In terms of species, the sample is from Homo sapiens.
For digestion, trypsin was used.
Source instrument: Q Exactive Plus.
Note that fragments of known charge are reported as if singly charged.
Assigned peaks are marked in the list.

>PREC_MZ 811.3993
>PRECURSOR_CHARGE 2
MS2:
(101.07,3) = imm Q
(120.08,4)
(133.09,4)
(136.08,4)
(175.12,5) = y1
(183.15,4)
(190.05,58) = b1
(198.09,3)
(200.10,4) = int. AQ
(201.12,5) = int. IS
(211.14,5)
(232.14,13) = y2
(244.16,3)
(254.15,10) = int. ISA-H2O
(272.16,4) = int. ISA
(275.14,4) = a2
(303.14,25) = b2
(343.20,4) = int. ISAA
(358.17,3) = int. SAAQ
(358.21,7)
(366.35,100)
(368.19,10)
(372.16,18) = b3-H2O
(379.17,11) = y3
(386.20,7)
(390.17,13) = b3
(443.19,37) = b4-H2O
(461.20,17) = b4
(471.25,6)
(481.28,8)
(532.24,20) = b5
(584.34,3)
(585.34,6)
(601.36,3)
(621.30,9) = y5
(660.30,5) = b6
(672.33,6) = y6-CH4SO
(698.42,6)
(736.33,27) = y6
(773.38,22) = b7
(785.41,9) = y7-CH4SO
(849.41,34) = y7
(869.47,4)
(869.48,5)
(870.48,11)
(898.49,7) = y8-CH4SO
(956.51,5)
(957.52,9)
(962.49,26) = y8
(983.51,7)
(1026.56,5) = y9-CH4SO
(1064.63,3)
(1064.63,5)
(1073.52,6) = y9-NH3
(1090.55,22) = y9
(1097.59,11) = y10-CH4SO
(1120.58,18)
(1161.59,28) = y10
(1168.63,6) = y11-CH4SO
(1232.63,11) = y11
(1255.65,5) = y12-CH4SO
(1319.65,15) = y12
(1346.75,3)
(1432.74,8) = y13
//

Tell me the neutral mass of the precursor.
Subtract 1.00728 from the m/z and multiply the result by 2: 1620.784 Da.

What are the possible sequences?
1) [Acetyl]-M[Oxidation]ISAAQLLDELM[Oxidation]GR	99%

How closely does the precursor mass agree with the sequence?
Using the theoretical m/z of 811.3998, one obtains an error of -0.7 ppm.

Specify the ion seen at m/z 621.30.
The m/z 621.30 peak is y5, meaning the last 5 residues (ELMGR), charge 1+.